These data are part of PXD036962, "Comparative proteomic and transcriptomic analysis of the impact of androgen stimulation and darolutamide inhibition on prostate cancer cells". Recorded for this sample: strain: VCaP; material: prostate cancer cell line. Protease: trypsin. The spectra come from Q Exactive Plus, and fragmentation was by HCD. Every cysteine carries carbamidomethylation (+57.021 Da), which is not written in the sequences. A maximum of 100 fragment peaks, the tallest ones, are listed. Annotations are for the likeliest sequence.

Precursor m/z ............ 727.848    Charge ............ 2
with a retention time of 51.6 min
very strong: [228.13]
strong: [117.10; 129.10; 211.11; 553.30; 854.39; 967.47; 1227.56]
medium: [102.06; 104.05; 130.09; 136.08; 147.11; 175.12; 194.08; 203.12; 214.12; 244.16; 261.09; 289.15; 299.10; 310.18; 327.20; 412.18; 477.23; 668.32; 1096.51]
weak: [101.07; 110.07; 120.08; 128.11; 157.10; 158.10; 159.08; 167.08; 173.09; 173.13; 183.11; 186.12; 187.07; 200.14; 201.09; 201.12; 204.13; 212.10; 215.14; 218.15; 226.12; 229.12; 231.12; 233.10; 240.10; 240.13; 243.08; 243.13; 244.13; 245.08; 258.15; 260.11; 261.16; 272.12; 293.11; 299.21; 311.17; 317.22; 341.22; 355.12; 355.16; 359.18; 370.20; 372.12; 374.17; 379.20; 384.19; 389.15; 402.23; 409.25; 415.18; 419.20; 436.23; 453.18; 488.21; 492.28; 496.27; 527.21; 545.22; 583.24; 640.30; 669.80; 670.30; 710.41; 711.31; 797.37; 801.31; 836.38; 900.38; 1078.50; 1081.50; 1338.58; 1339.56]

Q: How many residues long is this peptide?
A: Length: 13 residues.

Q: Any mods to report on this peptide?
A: No, none.

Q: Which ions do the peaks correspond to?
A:
| m/z | ion |
|---|---|
| 147.11 | y1 +K |
| 310.18 | y2 +Y |
| 409.25 | y3 +V |
| 496.27 | y4 +S |
| 553.30 | y5 +G |
| 668.32 | y6 +D |
| 797.37 | y7 +E |
| 854.39 | y8 +G |
| 967.47 | y9 +L |
| 1096.51 | y10 +E |
| 1227.56 | y11 +M |
| 228.13 | b2 +VQ |
| 359.18 | b3 +M |
| 488.21 | b4 +E |
| 129.10 | y1-H2O |
| 130.09 | y1-NH3 |
| 836.38 | y8-H2O |
| 1078.50 | y10-H2O |
| 1338.58 | y12-NH3 |
| 669.80 | y12-NH3^2 |
| 211.11 | b2-NH3 |
| 200.14 | a2 |
| 159.08 | internal GE-CO |
| 187.07 | internal GE |
| 215.14 | internal EL-CO |
| 226.12 | internal GSV-H2O |
| 233.10 | internal ME-CO |
| 243.08 | internal ME-H2O |
| 243.13 | internal EL |
| 244.13 | internal GSV |
| 245.08 | internal ED |
| 260.11 | internal QM |
| 261.09 | internal ME |
| 374.17 | internal MEL |
| 389.15 | internal QME |
| 415.18 | internal LGED |
| 101.07 | Q immonium |
| 102.06 | E immonium |
| 104.05 | M immonium |
| 136.08 | Y immonium |

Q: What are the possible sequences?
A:
- VQMELGEDGSVYK, 99%

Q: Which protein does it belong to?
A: Ral guanine nucleotide dissociation stimulator-like 2 (RGL2, O15211), residues 654 to 666.

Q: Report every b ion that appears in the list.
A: b2, b3 and b4.